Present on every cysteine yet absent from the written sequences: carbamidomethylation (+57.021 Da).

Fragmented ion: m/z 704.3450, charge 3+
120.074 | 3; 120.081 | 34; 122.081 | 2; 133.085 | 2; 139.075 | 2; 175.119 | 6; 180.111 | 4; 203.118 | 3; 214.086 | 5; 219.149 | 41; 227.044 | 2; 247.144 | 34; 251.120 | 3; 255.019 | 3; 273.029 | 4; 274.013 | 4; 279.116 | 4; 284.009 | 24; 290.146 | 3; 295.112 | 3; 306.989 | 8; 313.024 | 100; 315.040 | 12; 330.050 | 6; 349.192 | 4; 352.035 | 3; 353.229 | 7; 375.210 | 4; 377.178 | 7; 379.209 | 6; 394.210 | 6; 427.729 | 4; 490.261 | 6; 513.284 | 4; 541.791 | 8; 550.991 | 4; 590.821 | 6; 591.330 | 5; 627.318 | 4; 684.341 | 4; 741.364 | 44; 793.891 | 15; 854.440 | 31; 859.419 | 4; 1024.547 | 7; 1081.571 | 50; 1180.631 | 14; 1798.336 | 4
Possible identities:
#1 FVFMAGMM[+15.9949]VGGILGGHLSDR (confidence 50%)
#2 FVFMAGM[+15.9949]MVGGILGGHLSDR (confidence 45%)
Organism: Homo sapiens
Observed mass: 2110.013 Da
Peak identities (top candidate):
120.074 | 3 "?"; 120.081 | 34 "F immonium"; 122.081 | 2 "?"; 133.085 | 2 "?"; 139.075 | 2 "?"; 175.119 | 6 "y1"; 180.111 | 4 "?"; 203.118 | 3 "?"; 214.086 | 5 "?"; 219.149 | 41 "a2"; 227.044 | 2 "?"; 247.144 | 34 "b2"; 251.120 | 3 "FM-28 internal"; 255.019 | 3 "?"; 273.029 | 4 "?"; 274.013 | 4 "?"; 279.116 | 4 "FM internal"; 284.009 | 24 "?"; 290.146 | 3 "y2"; 295.112 | 3 "?"; 306.989 | 8 "?"; 313.024 | 100 "?"; 315.040 | 12 "?"; 330.050 | 6 "?"; 349.192 | 4 "?"; 352.035 | 3 "?"; 353.229 | 7 "?"; 375.210 | 4 "?"; 377.178 | 7 "y3"; 379.209 | 6 "?"; 394.210 | 6 "b3"; 427.729 | 4 "y8^2"; 490.261 | 6 "y4"; 513.284 | 4 "?"; 541.791 | 8 "?"; 550.991 | 4 "?"; 590.821 | 6 "y12^2"; 591.330 | 5 "?"; 627.318 | 4 "y5"; 684.341 | 4 "y6"; 741.364 | 44 "y7"; 793.891 | 15 "y16^2"; 854.440 | 31 "y8"; 859.419 | 4 "y17^2"; 1024.547 | 7 "y10"; 1081.571 | 50 "y11"; 1180.631 | 14 "y12"; 1798.336 | 4 "?"

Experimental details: Source species: Homo sapiens. Protein cleavage by trypsin. Peptides were fragmented with HCD.